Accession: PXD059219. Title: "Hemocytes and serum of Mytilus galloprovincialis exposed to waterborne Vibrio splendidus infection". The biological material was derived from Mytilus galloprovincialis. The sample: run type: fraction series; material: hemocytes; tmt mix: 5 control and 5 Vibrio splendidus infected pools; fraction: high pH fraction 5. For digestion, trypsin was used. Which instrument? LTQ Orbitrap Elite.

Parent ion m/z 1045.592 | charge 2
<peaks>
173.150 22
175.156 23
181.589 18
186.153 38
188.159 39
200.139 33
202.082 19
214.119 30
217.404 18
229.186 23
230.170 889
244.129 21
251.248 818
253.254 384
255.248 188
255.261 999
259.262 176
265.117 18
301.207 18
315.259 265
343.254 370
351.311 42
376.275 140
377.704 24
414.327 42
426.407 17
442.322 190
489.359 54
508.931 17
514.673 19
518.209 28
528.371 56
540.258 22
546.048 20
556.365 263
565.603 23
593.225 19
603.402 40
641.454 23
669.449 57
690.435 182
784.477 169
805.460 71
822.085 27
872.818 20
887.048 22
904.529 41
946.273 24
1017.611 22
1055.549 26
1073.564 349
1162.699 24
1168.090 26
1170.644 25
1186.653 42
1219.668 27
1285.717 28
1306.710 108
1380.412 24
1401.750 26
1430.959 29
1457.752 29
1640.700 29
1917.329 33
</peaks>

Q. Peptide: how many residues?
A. The peptide is 15 residues long.

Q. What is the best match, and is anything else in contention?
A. (+229.16)-IVNIDSSDIVDSNLK(+229.16) (confident)

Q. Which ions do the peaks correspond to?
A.
m/z 230.170: cleaved tag
m/z 315.259: a1
m/z 343.254: b1
m/z 376.275: y1
m/z 414.327: a2
m/z 442.322: b2
m/z 489.359: y2
m/z 528.371: a3
m/z 556.365: b3
m/z 603.402: y3
m/z 641.454: a4
m/z 669.449: b4
m/z 690.435: y4
m/z 784.477: b5
m/z 805.460: y5
m/z 904.529: y6
m/z 1017.611: y7
m/z 1055.549: b8-H2O
m/z 1073.564: b8
m/z 1186.653: b9
m/z 1219.668: y9
m/z 1285.717: b10
m/z 1306.710: y10

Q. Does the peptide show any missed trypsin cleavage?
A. No.

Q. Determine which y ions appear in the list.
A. y1, y2, y3, y4, y5, y6, y7, y9 and y10.

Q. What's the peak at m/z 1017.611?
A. m/z 1017.611 corresponds to y7, i.e. the last 7 residues (IVDSNLK), charge 1+.

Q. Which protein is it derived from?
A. Calponin-homology (CH) domain-containing protein (MGAL_10B092334A, A0A8B6CFZ5), residues 110 to 124; it is shared, with other genes numbering 1.